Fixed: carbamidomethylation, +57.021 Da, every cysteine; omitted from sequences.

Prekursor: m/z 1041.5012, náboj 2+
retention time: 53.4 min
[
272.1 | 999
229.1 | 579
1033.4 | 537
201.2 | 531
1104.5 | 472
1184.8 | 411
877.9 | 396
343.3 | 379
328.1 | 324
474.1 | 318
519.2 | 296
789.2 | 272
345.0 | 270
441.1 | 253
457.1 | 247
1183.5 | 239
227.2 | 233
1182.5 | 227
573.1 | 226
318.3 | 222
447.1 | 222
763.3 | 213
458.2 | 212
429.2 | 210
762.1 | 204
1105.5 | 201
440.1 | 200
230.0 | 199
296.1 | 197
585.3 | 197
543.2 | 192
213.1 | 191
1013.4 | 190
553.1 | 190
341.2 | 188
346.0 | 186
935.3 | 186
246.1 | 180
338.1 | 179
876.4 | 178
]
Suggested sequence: TNEEVLEYAGAYLQYYR (0.90)
Molecular formula: C95H136N22O31; Calculated mass: 2080.9742 Da; Error: +6.6 ppm; Matched intensity: 24%; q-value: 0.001; Source protein: Nitrite reductase [NAD(P)H] (nasD, P42435); Precursor neutral mass: 2080.988 Da; Order taken from the database: T1-E3, L6-Y8, G10-Y15, Y16-R17
Fragment matches: 328.1 is b3-NH3; 338.1 is y2; 345.0 is b3; 457.1 is b4-NH3; 474.1 is b4; 573.1 is b5; 1033.4 is y8; 1104.5 is y9; 1105.5 is y9 isotope

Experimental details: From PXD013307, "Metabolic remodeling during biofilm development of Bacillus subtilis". Taxonomy: Bacillus subtilis subsp. subtilis NCIB 3610 = ATCC 6051 = DSM 10. Sample conditions: strain: NCIB 3610; material: pellicle biofilm cells; time: 28 h. Digestion protease: trypsin. Fragmentation: HCD. Fragments were measured at unit resolution, so match them within 0.5 m/z.